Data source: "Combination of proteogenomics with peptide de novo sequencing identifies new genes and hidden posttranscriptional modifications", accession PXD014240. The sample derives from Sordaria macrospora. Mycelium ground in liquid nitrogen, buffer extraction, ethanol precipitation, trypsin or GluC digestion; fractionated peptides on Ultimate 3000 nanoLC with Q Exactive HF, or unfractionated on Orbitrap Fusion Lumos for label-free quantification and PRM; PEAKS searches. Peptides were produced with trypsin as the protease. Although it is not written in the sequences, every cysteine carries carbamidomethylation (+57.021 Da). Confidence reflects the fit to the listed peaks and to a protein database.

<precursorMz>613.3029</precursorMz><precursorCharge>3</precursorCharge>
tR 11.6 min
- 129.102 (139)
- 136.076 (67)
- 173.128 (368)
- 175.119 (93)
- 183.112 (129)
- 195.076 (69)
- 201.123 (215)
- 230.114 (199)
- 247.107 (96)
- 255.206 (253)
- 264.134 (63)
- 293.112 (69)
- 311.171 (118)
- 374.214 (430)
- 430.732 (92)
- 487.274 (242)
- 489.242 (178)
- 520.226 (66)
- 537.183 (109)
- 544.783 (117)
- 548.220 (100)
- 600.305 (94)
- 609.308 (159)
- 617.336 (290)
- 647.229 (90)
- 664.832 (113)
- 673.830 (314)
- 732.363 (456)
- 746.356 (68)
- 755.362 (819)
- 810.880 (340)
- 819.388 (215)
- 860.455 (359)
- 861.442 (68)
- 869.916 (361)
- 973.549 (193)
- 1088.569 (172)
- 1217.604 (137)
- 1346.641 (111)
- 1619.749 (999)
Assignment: VTQYEEDIKDKDAQR - almost certain
Chemical formula: C77H124N22O30 | Error: +0.8 ppm | Bond coverage: 13 of 14 | Source protein: Uncharacterized protein (SMACR_03665, A0A8S8ZZV3) | Taxon: Sordaria macrospora | Observed mass: 1836.887 Da | Order not shown by the fragments: A13-Q14
Marked peaks: 1619.75 y_13-H2O, 755.36 y_12^2+, 732.36 y_6, 374.21 y_3, 173.13 a_2, 869.92 y_14^2+, 860.46 y_7, 810.88 y_13-NH3^2+, 673.83 y_11^2+, 617.34 y_5, 487.27 y_8^2+, 819.39 y_13^2+, 201.12 b_2, 230.11 internal TQ, 973.55 y_8, 489.24 y_4, 1088.57 y_9, 609.31 y_10^2+, 1217.60 y_10, 183.11 b_2-H2O, 311.17 b_3-H2O, 544.78 y_9^2+, 1346.64 y_11, 537.18 internal YEED, 600.31 y_5-NH3, 175.12 y_1, 430.73 y_7^2+, 293.11 internal YE, 746.36 y_12-H2O^2+, 136.08 immonium Y